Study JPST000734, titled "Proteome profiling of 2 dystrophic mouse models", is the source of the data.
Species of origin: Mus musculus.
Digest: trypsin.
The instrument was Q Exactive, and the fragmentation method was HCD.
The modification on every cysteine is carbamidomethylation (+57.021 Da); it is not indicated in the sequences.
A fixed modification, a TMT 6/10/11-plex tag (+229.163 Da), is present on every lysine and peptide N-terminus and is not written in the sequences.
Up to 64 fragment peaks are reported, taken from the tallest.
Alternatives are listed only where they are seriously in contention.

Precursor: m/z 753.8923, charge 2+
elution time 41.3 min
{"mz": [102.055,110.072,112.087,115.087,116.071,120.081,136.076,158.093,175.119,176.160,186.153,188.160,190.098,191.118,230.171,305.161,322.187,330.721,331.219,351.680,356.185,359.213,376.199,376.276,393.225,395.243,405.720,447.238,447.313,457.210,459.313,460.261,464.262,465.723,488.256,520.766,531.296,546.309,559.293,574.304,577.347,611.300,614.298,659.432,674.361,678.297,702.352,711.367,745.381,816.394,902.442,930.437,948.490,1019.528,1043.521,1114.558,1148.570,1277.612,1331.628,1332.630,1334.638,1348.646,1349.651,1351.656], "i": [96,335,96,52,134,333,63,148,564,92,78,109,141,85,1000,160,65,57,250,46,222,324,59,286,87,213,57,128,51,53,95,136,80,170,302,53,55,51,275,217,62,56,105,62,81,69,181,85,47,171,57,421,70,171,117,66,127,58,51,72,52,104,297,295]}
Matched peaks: 230.171 whole tag, 175.119 y(1), 930.437 b(6), 120.081 immonium F, 359.213 b(1), 488.256 b(2), 559.293 b(3), 331.219 a(1), 702.352 b(4), 1019.528 y(9), 816.394 b(5), 305.161 y(2)-NH3, 158.093 y(1)-NH3, 460.261 a(2), 447.238 y(4)-NH3, 1148.570 y(10), 1043.521 b(7), 112.087 immonium R-NH3, 102.055 immonium E, 393.225 y(3), 674.361 y(6)-NH3, 464.262 y(4), 948.490 y(8), 1114.558 b(8), 322.187 y(2), 577.347 y(5), 376.199 y(3)-NH3, 902.442 a(6), 531.296 a(3), 745.381 parent-NH3^2+
Best hit: EEAE(me)NNLAAFR (fairly confident)
Elemental formula: C62[13C]4H104N17[15N]O22 | Bond coverage: 10 of 10 | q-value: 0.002 | Source protein: Desmin (Des, P31001) | Neutral mass: 1505.770 Da | Order taken from the database: none